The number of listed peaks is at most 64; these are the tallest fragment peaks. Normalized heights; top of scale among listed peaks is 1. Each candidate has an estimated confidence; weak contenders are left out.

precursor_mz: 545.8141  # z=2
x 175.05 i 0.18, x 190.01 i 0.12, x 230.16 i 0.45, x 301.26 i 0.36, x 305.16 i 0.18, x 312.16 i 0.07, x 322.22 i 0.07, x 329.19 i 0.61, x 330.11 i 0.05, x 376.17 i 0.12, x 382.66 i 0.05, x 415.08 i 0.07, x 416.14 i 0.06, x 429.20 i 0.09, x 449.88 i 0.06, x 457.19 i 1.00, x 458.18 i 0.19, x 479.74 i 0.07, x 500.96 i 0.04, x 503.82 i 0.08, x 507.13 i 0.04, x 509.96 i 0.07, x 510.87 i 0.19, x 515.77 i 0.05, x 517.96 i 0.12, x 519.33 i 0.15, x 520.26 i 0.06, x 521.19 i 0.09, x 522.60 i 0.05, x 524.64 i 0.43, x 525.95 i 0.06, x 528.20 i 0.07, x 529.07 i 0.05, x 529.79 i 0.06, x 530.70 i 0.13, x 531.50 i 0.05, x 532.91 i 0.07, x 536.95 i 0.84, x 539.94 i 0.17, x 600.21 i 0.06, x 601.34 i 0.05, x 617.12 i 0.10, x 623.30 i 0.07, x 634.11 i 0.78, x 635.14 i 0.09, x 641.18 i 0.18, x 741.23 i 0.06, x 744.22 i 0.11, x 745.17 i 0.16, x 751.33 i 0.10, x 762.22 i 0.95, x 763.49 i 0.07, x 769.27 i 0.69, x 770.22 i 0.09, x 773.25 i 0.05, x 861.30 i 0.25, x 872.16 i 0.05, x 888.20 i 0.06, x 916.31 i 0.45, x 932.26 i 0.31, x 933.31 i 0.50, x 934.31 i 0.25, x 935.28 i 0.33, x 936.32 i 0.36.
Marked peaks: 175.05 (y1 +R), 322.22 (y2 +F), 634.11 (y5 +PSQ), 762.22 (y6 +Q), 329.19 (b1 +(+229.16)-V), 457.19 (b2 +Q), 641.18 (b4 +PS), 769.27 (b5 +Q), 916.31 (b6 +F), 617.12 (y5-NH3), 744.22 (y6-H2O), 745.17 (y6-NH3), 623.30 (b4-H2O), 751.33 (b5-H2O), 301.26 (a1), 429.20 (a2), 458.18 (b2+i), 635.14 (y5+i), 770.22 (b5+i)
Suggested sequence: (+229.16)-VQPSQFR
Conf.: 0.99
Not ruled out: n/a
Modifications: a TMT 6/10/11-plex tag on the N-terminus; Elemental formula: C46[13C]4H80N13[15N]O13; Precursor error: +0.2 ppm; Explained intensity: 49%; Backbone bonds with an ion: 5 of 6; Organism: Mus musculus; Precursor neutral mass: 1089.614 Da

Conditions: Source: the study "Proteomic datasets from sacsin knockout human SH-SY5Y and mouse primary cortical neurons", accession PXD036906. The sample originates from Mus musculus. Protease used: trypsin. MS2 fragmentation method: CID. Low-resolution MS/MS; allow 0.5 m/z on fragment masses.